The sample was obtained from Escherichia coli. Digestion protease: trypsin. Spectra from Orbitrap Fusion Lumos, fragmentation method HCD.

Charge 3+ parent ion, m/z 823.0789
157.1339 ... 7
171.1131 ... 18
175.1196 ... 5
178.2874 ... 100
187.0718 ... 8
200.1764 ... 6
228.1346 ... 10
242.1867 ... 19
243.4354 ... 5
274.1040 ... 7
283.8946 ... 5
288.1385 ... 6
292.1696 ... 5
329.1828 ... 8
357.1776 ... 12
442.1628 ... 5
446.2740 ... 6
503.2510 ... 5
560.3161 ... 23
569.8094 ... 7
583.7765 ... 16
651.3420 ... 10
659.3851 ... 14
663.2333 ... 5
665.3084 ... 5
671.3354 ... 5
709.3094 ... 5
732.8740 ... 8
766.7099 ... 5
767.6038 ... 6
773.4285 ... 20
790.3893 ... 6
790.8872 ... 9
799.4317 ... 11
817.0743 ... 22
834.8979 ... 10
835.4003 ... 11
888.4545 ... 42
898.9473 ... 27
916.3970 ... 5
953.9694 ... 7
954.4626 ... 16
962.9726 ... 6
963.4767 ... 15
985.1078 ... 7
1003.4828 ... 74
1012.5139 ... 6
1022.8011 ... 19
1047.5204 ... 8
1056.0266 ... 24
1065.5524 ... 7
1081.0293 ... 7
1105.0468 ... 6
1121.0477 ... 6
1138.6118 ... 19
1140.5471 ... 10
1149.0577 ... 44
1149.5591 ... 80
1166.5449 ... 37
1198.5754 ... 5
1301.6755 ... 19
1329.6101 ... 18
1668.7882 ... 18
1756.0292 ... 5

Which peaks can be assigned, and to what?
175.1196	y1
446.2740	y4
560.3161	y5
659.3851	y6
773.4285	y7
888.4545	y8
1003.4828	y9
1166.5449	y10
583.7765	y10^2
1329.6101	y11
665.3084	y11^2
1668.7882	y14
834.8979	y14^2
898.9473	y15^2
962.9726	y16^2
1012.5139	y17^2
1056.0266	y18^2
1149.0577	y20^2
171.1131	b2
228.1346	b3
357.1776	b4
671.3354	b7
799.4317	b8
1138.6118	b11
569.8094	b11^2
1301.6755	b12
651.3420	b12^2
732.8740	b13^2
790.3893	b14^2
954.4626	b17^2
953.9694	y16-H2O^2
1047.5204	y18-NH3^2
1140.5471	y20-NH3^2
329.1828	a4
817.0743	precursor-H2O^3
187.0718	internal-GE
274.1040	internal-GES
442.1628	internal-YYD
503.2510	internal-PLEY
790.8872	b14^2 M+1
835.4003	y14^2 M+1
1149.5591	y20^2 M+1

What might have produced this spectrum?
{"AVGESVQKPLEYYDN[Deamidated]NVNGTLR": "strong"}

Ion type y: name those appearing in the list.
y1, y4, y5, y6, y7, y8, y9, y10, y11, y14, y15, y16, y17, y18 and y20.

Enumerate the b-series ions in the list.
b2, b3, b4, b7, b8, b11, b12, b13, b14 and b17.

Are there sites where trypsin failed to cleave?
The peptide contains none.